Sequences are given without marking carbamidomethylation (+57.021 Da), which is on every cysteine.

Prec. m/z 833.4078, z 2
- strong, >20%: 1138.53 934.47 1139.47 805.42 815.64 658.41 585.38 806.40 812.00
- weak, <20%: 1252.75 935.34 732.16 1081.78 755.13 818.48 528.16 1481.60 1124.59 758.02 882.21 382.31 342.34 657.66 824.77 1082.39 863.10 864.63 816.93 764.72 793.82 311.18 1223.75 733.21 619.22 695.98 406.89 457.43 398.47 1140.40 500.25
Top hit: LADDLGFEFFEASAK(+6.02), probability 99%
Modifications: a heavy SILAC label on K15
Chemical formula: C71[13C]6H110N16O25
Precursor mass error: -1.1 ppm
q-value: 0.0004
From protein: Ras-related protein Rab-3D (Rab3d, P35276)
Measured neutral mass: 1664.801 Da
Order taken from the database: L1-A2, D3-L5, F10-E11, S13-K15
Assignments: 311.18 y3, 382.31 y4, 500.25 a5, 528.16 b5, 585.38 b6, 658.41 y6, 805.42 y7, 934.47 y8, 935.34 y8+i, 1081.78 y9, 1138.53 y10, 1139.47 y10+i, 1481.60 y13

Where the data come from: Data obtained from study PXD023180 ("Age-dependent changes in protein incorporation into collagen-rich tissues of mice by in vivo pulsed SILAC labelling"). The sample was taken from Mus musculus. Recorded for this sample: treatment: pulsed SILAC heavy lysine diet. The peptides result from digestion with trypsin. Fragmentation = CID. Expect fragment mass errors of up to 0.5 m/z.